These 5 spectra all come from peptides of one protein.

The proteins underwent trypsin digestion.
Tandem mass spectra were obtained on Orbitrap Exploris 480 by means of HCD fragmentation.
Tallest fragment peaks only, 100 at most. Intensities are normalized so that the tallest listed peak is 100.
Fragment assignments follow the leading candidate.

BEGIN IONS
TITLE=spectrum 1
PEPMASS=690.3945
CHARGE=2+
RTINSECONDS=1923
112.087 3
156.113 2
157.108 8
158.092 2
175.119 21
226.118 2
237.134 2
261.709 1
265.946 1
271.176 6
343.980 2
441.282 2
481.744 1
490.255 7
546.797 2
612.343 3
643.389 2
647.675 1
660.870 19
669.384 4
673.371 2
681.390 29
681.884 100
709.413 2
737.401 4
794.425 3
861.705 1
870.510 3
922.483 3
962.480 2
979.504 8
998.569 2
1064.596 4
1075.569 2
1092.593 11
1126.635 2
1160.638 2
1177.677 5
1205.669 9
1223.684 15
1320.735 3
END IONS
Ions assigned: 112.087 imm R-NH3; 157.108 y(1)-H2O; 158.092 y(1)-NH3; 175.119 y(1); 226.118 internal PQ; 237.134 b(2)-NH3; 271.176 y(2)-NH3; 441.282 y(4)-NH3; 481.744 b(9)-NH3++; 490.255 b(9)++; 546.797 b(10)++; 612.343 y(11)++; 643.389 y(6); 681.390 parent-H2O++; 681.884 parent-NH3++; 709.413 a(6); 737.401 b(6); 794.425 b(7); 870.510 y(8); 922.483 b(8); 962.480 b(9)-NH3; 979.504 b(9); 998.569 y(9); 1064.596 a(10); 1075.569 b(10)-NH3; 1092.593 b(10); 1126.635 y(10); 1177.677 a(11); 1205.669 b(11); 1223.684 y(11)
Putative IDs:
  RPQQQVGQGIIR: confident, 99%

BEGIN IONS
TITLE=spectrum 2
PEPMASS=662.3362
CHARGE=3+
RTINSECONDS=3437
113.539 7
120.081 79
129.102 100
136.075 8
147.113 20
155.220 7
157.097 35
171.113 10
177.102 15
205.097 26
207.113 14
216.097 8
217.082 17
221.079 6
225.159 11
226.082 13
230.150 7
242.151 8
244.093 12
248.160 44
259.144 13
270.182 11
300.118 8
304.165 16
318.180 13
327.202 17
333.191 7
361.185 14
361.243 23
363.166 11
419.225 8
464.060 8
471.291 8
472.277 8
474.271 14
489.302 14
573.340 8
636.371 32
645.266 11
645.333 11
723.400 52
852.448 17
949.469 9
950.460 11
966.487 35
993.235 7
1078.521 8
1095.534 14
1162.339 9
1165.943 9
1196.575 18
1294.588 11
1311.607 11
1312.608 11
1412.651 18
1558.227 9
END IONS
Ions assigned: 120.081 imm F; 129.102 a(2); 147.113 y(1); 157.097 b(2); 171.113 internal IG; 177.102 internal GF-CO; 205.097 internal GF; 216.097 internal EN-CO; 217.082 internal TD; 226.082 internal EN-H2O; 230.150 y(2)-H2O; 242.151 internal QI; 244.093 internal EN; 248.160 y(2); 270.182 b(3); 304.165 internal GFV; 318.180 internal IGF; 327.202 b(4); 361.243 y(3); 363.166 internal SFQ; 471.291 y(4)-H2O; 472.277 y(4)-NH3; 474.271 b(5); 489.302 y(4); 573.340 b(6); 636.371 y(5); 723.400 y(6); 852.448 y(7); 949.469 y(8)-NH3; 966.487 y(8); 1095.534 y(9); 1196.575 y(10); 1294.588 y(11)-NH3; 1311.607 y(11); 1312.608 y(11) M+1; 1412.651 y(12)
Putative IDs:
  GVIGFVTDTENESFQITK: confident, 99%

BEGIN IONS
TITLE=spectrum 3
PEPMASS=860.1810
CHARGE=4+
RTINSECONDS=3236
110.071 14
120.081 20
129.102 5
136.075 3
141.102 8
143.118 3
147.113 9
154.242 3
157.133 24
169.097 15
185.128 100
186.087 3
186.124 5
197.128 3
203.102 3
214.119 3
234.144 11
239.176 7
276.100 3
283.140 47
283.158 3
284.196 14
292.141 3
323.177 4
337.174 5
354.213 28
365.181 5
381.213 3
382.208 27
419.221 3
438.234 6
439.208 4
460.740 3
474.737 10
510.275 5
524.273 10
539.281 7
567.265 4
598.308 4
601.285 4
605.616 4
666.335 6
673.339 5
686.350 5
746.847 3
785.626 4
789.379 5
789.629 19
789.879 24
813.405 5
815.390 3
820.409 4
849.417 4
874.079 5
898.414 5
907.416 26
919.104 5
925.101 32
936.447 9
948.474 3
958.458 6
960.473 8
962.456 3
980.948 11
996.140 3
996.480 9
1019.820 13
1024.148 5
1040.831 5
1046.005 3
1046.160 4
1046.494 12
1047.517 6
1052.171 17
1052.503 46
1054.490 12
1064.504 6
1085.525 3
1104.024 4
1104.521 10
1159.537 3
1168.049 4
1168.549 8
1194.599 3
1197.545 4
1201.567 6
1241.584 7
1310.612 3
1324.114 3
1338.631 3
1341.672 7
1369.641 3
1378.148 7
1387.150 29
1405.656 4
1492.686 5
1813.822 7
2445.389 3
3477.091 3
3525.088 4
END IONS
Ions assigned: 110.071 imm H; 120.081 imm F; 129.102 y(1)-H2O; 136.075 imm Y; 141.102 internal PA-CO; 147.113 y(1); 157.133 a(2); 169.097 internal PA; 185.128 b(2); 186.087 internal AN; 186.124 internal NV-CO; 197.128 internal VP; 214.119 internal NV; 234.144 y(2); 283.140 internal PAN; 284.196 b(3); 292.141 internal PGH; 381.213 y(3); 382.208 internal VPAN; 438.234 y(4); 439.208 internal PGHF; 539.281 y(5); 567.265 internal PGHFQ; 601.285 y(10)++; 666.335 internal PGHFQV; 686.350 y(6); 746.847 y(13)++; 789.379 y(28)++++; 789.629 y(28)++++ M+1; 789.879 y(28)++++ M+2; 849.417 y(7); 898.414 y(16)-H2O++; 907.416 y(16)++; 925.101 y(24)+++; 936.447 y(8); 980.948 y(17)++; 996.140 y(26)+++; 996.480 y(26)+++ M+1; 1046.494 y(9)-H2O; 1052.171 y(28)+++; 1052.503 y(28)+++ M+1; 1054.490 y(18)++; 1064.504 y(9); 1104.024 y(19)++; 1104.521 y(19)++ M+1; 1159.537 y(20)-NH3++; 1168.049 y(20)++; 1168.549 y(20)++ M+1; 1201.567 y(10); 1241.584 y(21)++; 1338.631 y(23)++; 1378.148 y(24)-H2O++; 1387.150 y(24)++; 1405.656 y(12); 1492.686 y(13); 1813.822 y(16)
Putative IDs:
  IAVPANVPGHFQVFFPSHSGFHQSYFTGFSK: confident, 99%

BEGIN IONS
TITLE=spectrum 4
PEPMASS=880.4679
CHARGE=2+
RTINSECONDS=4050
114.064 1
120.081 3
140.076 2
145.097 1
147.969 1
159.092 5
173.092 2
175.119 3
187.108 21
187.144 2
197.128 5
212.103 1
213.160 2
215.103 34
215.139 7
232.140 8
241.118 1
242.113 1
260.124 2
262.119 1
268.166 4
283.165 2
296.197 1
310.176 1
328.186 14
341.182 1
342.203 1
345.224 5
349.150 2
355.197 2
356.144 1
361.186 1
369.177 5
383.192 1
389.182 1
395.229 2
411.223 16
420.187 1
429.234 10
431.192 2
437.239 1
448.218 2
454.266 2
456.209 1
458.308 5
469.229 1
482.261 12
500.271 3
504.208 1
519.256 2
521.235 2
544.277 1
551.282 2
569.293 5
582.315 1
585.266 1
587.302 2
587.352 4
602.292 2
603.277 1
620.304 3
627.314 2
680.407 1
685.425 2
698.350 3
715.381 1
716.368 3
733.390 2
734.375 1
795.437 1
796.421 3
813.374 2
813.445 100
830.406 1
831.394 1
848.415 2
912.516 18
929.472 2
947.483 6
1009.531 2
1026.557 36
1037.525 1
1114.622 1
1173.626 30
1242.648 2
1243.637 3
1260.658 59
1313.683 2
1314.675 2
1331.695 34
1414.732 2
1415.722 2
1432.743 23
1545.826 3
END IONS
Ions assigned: 120.081 imm F; 145.097 internal TA-CO; 173.092 internal TA; 175.119 y(1); 187.108 a(2); 187.144 internal LT-CO; 197.128 internal VP; 213.160 internal VL; 215.103 b(2); 215.139 internal LT; 232.140 y(2); 242.113 internal TAS-H2O; 260.124 internal TAS; 262.119 internal FN; 310.176 b(3)-H2O; 328.186 b(3); 345.224 y(3); 349.150 internal SFN; 356.144 internal PEE; 361.186 internal FNV; 411.223 b(4)-H2O; 420.187 internal ASFN; 429.234 b(4); 448.218 internal SFNV; 458.308 y(4); 469.229 internal PEEL; 482.261 b(5)-H2O; 500.271 b(5); 569.293 b(6)-H2O; 582.315 internal PEELL; 587.302 b(6); 587.352 y(5); 716.368 b(7)-H2O; 734.375 b(7); 795.437 y(7)-H2O; 796.421 y(7)-NH3; 813.445 y(7); 830.406 b(8)-H2O; 831.394 b(8)-NH3; 848.415 b(8); 912.516 y(8); 929.472 b(9)-H2O; 947.483 b(9); 1009.531 y(9)-NH3; 1026.557 y(9); 1173.626 y(10); 1242.648 y(11)-H2O; 1243.637 y(11)-NH3; 1260.658 y(11); 1313.683 y(12)-H2O; 1314.675 y(12)-NH3; 1331.695 y(12); 1414.732 y(13)-H2O; 1432.743 y(13); 1545.826 y(14)
Putative IDs:
  DVLTASFNVPEELLGR: confident, 99%

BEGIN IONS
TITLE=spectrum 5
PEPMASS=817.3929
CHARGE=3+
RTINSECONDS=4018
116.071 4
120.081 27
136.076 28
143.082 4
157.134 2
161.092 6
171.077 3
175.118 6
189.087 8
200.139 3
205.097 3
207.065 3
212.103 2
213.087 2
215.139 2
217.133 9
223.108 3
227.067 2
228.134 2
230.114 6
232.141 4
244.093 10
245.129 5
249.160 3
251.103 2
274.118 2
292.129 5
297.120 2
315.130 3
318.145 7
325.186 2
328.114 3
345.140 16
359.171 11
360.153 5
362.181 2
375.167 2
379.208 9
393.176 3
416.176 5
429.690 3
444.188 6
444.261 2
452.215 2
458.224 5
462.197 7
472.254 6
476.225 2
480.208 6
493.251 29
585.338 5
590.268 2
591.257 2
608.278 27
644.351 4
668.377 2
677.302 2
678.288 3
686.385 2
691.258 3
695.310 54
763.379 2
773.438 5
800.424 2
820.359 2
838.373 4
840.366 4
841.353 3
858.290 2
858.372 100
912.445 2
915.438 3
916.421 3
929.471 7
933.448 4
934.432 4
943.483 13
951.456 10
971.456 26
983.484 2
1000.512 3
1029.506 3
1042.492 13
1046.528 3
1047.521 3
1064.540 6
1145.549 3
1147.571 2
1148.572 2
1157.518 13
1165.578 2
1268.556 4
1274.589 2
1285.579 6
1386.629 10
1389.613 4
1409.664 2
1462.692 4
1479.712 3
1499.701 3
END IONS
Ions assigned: 120.081 imm F; 136.076 imm Y; 161.092 a(2); 171.077 b(2)-H2O; 175.118 y(1); 189.087 b(2); 200.139 internal NL-CO; 205.097 internal FG; 212.103 internal TQ-H2O; 215.139 internal LT; 217.133 internal PF-CO; 223.108 internal YS-CO; 228.134 internal NL; 230.114 internal TQ; 232.141 y(2); 244.093 internal QD; 245.129 internal PF; 251.103 internal YS; 274.118 internal FGS-H2O; 292.129 internal FGS; 315.130 internal QDA; 318.145 b(3)-H2O; 345.140 internal TQD; 359.171 internal PFN; 362.181 y(3)-NH3; 375.167 b(4)-H2O; 379.208 y(3); 393.176 b(4); 416.176 internal TQDA; 429.690 y(7)++; 452.215 a(5); 458.224 internal LTQD; 462.197 b(5)-H2O; 472.254 internal PFNL; 476.225 y(4)-H2O; 480.208 b(5); 585.338 internal PFNLL; 590.268 y(5)-H2O; 591.257 y(5)-NH3; 608.278 y(5); 677.302 y(6)-H2O; 678.288 y(6)-NH3; 686.385 internal PFNLLT; 695.310 y(6); 820.359 b(8)-H2O; 838.373 b(8); 840.366 y(7)-H2O; 841.353 y(7)-NH3; 858.372 y(7); 933.448 b(9)-H2O; 934.432 b(9)-NH3; 951.456 b(9); 971.456 y(8); 1029.506 y(18)++; 1042.492 y(9); 1046.528 b(10)-H2O; 1047.521 b(10)-NH3; 1064.540 b(10); 1147.571 b(11)-H2O; 1148.572 b(11)-H2O M+1; 1157.518 y(10); 1165.578 b(11); 1268.556 y(11)-NH3; 1285.579 y(11); 1386.629 y(12); 1462.692 b(14)-NH3; 1479.712 b(14); 1499.701 y(13)
Putative IDs:
  STFGSPFNLLTQDAIYSNDFGR: confident, 98%

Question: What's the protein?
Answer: BnaCnng28630D protein (BnaCnng28630D, A0A078J095, Brassica napus).

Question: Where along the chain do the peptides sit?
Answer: GVIGFVTDTENESFQITK (128-145), IAVPANVPGHFQVFFPSHSGFHQSYFTGFSK (173-203), DVLTASFNVPEELLGR (204-219), RPQQQVGQGIIR (223-234), STFGSPFNLLTQDAIYSNDFGR (268-289).

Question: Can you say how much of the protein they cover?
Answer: 20% of the sequence (99 out of 484 residues).